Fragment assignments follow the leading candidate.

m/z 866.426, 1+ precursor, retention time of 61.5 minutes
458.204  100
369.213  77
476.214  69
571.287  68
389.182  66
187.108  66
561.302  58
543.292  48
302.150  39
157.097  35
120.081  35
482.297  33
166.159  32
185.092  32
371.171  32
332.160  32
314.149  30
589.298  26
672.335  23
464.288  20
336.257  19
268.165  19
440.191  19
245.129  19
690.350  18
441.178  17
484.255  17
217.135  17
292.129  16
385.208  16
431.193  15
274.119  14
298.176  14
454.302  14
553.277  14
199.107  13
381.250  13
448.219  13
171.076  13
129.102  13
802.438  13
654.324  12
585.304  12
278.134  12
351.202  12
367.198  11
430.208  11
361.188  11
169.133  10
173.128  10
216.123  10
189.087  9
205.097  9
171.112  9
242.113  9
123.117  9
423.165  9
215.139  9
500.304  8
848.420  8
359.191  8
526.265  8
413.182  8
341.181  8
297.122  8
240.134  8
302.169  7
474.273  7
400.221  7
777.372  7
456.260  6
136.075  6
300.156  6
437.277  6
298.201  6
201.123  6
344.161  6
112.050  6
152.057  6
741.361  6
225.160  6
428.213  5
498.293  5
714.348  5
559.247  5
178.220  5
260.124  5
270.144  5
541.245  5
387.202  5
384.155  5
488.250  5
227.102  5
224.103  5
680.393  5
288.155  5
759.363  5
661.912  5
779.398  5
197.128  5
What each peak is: 278.134 = y3+; 779.398 = y8+; 185.092 = b2+; 332.160 = b3+; 389.182 = b4+; 476.214 = b5+; 589.298 = b6+; 690.350 = b7+; 777.372 = b8+; 260.124 = y3-H2O+; 371.171 = b4-H2O+; 458.204 = b5-H2O+; 571.287 = b6-H2O+; 672.335 = b7-H2O+; 759.363 = b8-H2O+; 157.097 = a2+; 361.188 = a4+; 448.219 = a5+; 561.302 = a6+; 848.420 = parent-H2O+; 274.119 = int(FGS-H2O); 292.129 = int(FGS); 302.150 = int(PFG); 302.169 = int(SIT); 359.191 = int(GSIT); 120.081 = imm F
Putative IDs: {"SPFGSITSA": 0.99}
Modified residues: none
Elemental formula: C38H59N9O14
Calculated mass: 865.4181 Da
Matched intensity: 44%
Bonds covered: 8 of 8
Source protein: Polyadenylate-binding protein 4 (PABPC4, Q13310)
Location: 315-323
Species: Homo sapiens
Precursor neutral mass: 865.419 Da
Order not fixed by the main ion series: none

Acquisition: Species: Homo sapiens. Recorded for this sample: extract: HLA-I bound peptides (immunoprecipitation). Data were acquired on peptides that had not been treated with a protease. MS2 spectra: HCD, acquired on Orbitrap Fusion Lumos.